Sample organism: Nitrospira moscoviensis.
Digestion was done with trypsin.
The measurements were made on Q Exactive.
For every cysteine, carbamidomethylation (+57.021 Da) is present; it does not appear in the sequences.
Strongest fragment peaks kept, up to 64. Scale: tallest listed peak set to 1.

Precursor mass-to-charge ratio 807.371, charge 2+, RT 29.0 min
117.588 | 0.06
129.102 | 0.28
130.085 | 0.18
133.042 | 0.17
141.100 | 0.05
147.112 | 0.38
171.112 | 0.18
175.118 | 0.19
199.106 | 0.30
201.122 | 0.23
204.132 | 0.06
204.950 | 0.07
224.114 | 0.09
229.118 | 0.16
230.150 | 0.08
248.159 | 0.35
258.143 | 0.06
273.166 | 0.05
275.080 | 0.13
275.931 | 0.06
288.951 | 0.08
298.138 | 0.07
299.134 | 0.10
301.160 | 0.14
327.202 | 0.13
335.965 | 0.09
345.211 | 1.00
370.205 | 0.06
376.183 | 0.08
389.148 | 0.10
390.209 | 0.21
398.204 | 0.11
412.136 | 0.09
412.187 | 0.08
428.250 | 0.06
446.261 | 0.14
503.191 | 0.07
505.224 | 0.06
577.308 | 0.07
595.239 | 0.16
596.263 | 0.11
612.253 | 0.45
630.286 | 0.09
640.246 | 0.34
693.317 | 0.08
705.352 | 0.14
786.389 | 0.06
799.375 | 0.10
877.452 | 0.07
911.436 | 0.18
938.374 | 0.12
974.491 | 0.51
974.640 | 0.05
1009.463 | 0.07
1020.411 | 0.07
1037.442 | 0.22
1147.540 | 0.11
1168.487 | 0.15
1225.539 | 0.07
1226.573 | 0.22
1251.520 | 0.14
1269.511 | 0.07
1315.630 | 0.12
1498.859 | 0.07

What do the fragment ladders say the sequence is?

Precursor neutral mass is 1612.727 Da (m/z 807.371, charge state 2+).

Series: y; read from: C-terminus; start: water plus a proton (19.018):
y1 147.112: +128.094 = K
y2 248.159: +101.047 = T
y3 345.211: +97.052 = P
y4 446.261: +101.050 = T
y(n) 877.452: +431.191 = a gap that this step does not resolve
y(n) 974.491: +97.039 = P
Last y -> MH+ (whole peptide): 639.24 = a gap that this step does not resolve

b fragments, read from the N-terminus, starting with one proton (1.007):
b2 229.118: +228.111 = a gap that fits D + L/I, or E + V, or M + P (order open)
b3 389.148: +160.030 = C(+57.02)
b4 503.191: +114.043 = N
b5 640.246: +137.055 = H
b(n) 938.374: +298.128 = a gap that this step does not resolve
b(n) 1037.442: +99.068 = V
b(n) 1168.487: +131.045 = M

b 938.374 plus y 877.452 differs from the neutral mass plus two protons by 201.08 = a gap that fits N + S (order open)

Result: [228.111 Da]CNHP[201.08 Da]VMTPTK, incomplete where a mass is shown.

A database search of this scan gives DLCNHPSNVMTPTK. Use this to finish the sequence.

228.111 = DL (calculated 228.111)
201.08 = SN (calculated 201.075)
Whole peptide: calculated 1612.734 Da, measured 1612.727.

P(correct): 99%
Explained peaks: y1-18 129.102, y1-17 130.085, C(cam) immonium 133.042, y1 147.112, int. TP-28 171.112, int. TP 199.106, a2 201.122, b2 229.118, y2-18 230.150, y2 248.159, int. CN 275.080, int. PSN 299.134, y3-18 327.202, y3 345.211, b3 389.148, int. PSNV 398.204, int. CNH 412.136, y4-18 428.250, y4 446.261, b4 503.191, a5 612.253, int. PSNVMT 630.286, b5 640.246, y12(2+) 693.317, y8 877.452, b8 938.374, y9 974.491, b9-17 1020.411, b9 1037.442, b10 1168.487, b11-18 1251.520